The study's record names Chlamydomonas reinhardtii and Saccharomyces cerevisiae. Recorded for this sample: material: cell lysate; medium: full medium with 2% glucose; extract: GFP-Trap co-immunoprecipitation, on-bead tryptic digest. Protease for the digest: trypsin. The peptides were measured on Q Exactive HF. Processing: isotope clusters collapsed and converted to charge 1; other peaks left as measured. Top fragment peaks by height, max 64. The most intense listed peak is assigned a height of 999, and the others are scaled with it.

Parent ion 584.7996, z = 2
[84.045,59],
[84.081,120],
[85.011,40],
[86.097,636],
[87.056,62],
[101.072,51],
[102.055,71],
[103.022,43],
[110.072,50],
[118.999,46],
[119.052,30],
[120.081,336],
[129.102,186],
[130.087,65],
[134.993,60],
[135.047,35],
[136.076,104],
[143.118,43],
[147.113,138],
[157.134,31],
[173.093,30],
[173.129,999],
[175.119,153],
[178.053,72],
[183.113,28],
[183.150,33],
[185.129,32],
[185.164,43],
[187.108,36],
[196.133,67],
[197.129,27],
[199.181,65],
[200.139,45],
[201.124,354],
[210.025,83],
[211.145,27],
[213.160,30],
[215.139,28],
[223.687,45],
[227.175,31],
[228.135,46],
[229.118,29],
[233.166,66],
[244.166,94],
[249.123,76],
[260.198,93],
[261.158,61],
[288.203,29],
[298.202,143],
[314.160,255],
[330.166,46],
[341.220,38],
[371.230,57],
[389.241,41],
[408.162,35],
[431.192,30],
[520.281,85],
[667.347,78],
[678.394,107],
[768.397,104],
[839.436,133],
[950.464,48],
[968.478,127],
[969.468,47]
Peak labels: immonium E-H2O at 84.045; immonium K-NH3 at 84.081; immonium L/I at 86.097; immonium E at 102.055; immonium F at 120.081; y1-H2O at 129.102; y1-NH3 at 130.087; y1 at 147.113; internal AT at 173.093; a2 at 173.129; b2-H2O at 183.113; b2 at 201.124; internal TF at 249.123; y2 at 260.198; b3 at 330.166; y3-H2O at 371.230; y3 at 389.241; internal FME at 408.162; y4 at 520.281; y5 at 667.347; y6 at 768.397; y7 at 839.436; y8-H2O at 950.464; y8 at 968.478
ID: SLEATFMELK
Posterior probability: 0.99
Modifications: none; Cleavages seen: 8 of 9; Source protein: Exocyst complex component SEC15 (SEC15, P22224); Location: 817-826; Observed mass: 1167.585 Da; Order not shown by the fragments: S1-L2